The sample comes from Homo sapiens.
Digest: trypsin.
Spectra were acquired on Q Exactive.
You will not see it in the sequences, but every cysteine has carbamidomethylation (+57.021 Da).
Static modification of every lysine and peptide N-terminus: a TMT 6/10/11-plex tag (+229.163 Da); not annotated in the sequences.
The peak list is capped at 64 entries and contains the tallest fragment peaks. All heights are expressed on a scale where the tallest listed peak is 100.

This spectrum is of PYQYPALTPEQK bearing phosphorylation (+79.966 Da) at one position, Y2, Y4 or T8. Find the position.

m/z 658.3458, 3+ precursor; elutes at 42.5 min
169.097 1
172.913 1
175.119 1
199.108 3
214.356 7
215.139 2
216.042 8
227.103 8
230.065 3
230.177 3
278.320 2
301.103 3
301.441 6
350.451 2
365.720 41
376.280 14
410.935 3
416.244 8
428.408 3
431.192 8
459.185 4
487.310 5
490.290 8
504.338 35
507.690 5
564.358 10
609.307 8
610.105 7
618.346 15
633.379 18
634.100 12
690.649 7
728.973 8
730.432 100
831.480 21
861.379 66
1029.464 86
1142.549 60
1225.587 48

The modified residue is Y4: PYQY[+79.9663]PALTPEQK. ion(s): b2 at 490.290 and b3 at 618.346 | fits: Y4 | does not fit: Y2. On the basis of b4 at 861.379, b6 at 1029.464 and b7 at 1142.549, the site that fits is Y4, not T8.

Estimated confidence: confident, 99%
Labelled peaks: [(169.097, "internal PA"), (199.108, "internal TP"), (215.139, "internal LT"), (216.042, "immonium Y(ph)"), (227.103, "internal PE"), (365.720, "y4²⁺"), (376.280, "y1"), (416.244, "y5²⁺"), (487.310, "y2-NH3"), (490.290, "b2"), (504.338, "y2"), (618.346, "b3"), (633.379, "y3"), (730.432, "y4"), (831.480, "y5"), (861.379, "b4"), (1029.464, "b6"), (1142.549, "b7"), (1225.587, "b8-H2O")]